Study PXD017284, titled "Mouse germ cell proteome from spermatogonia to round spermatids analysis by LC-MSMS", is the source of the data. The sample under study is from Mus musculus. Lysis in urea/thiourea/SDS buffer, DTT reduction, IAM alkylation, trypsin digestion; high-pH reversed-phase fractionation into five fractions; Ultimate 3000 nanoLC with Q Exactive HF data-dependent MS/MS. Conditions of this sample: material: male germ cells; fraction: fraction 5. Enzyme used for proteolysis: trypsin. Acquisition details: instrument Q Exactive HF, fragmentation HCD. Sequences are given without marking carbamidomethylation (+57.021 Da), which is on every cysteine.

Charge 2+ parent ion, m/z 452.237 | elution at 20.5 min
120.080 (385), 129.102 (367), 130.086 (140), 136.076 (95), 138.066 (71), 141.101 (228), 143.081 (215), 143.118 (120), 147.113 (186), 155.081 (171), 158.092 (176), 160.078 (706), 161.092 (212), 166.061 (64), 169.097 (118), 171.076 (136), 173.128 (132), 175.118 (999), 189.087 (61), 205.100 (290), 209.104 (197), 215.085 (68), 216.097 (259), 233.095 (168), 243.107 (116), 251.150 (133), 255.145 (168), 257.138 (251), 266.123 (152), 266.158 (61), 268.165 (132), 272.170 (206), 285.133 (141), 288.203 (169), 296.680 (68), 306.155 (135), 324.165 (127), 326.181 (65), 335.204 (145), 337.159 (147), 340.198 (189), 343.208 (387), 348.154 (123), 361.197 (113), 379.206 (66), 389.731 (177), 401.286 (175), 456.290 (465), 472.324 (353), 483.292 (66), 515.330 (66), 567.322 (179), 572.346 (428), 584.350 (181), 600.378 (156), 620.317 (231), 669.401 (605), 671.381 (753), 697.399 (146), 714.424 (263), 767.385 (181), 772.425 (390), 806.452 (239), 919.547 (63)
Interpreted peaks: y1 +R 175.12, y2 +P 272.17, y3 +A 343.21, y4 +I 456.29, y5 +Q 584.35, y6 +S 671.38, y7 +T 772.43, b2 +MT 233.10, y1-NH3 158.09, y2-NH3 255.15, y3-NH3 326.18, y5-NH3 567.32, b2-H2O 215.09, a2 205.10
Matches:
  MTSQIAPR (99%)
Modifications: none
Calculated monoisotopic mass: 902.4644 Da
Matched intensity: 33%
Bonds covered: 7 of 7
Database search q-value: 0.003
Source protein: Nuclear pore complex protein Nup85 (Nup85, Q8R480)
Taxon: Mus musculus
Measured neutral mass: 902.459 Da
Peptide ends: one end was not made by the enzyme
Order taken from the database: none